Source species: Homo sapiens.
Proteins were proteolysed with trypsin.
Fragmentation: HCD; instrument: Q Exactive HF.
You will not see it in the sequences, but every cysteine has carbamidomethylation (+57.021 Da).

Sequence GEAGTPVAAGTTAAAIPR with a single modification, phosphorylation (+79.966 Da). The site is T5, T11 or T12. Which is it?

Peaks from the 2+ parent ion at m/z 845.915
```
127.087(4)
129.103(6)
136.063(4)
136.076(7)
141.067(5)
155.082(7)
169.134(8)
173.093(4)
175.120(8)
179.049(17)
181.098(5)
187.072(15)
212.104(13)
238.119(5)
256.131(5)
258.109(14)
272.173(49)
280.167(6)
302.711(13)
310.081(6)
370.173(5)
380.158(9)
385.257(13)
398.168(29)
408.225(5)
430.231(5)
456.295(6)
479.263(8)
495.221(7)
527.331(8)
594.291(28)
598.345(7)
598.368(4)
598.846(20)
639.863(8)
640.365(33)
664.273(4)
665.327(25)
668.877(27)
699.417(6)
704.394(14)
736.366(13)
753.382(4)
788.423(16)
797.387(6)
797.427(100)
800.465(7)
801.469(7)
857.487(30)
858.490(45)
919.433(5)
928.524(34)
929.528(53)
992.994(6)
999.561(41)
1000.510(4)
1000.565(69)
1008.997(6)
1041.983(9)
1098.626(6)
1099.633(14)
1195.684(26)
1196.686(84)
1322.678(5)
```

The fragment evidence, y9 at 857.487, y10 at 928.524 and y11 at 999.561, agrees with T5 but not with T11. ion(s): y9 at 857.487, y10 at 928.524 and y11 at 999.561 | fits: T5 | does not fit: T12. Modified at T5: GEAGT[Phospho]PVAAGTTAAAIPR.

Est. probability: 0.99
Identified fragments: 175.120 y1, 272.173 y2, 385.257 y3, 456.295 y4, 527.331 y5, 598.368 y6, 699.417 y7, 800.465 y8, 857.487 y9, 928.524 y10, 999.561 y11, 1098.626 y12, 1195.684 y13, 598.345 y13++, 187.072 b2, 258.109 b3, 639.863 y14-H3PO4++, 398.168 b5-H3PO4, 495.221 b6-H3PO4, 594.291 b7-H3PO4, 665.327 b8-H3PO4, 736.366 b9-H3PO4, 310.081 internal-AGT[Phospho], 801.469 y8 13C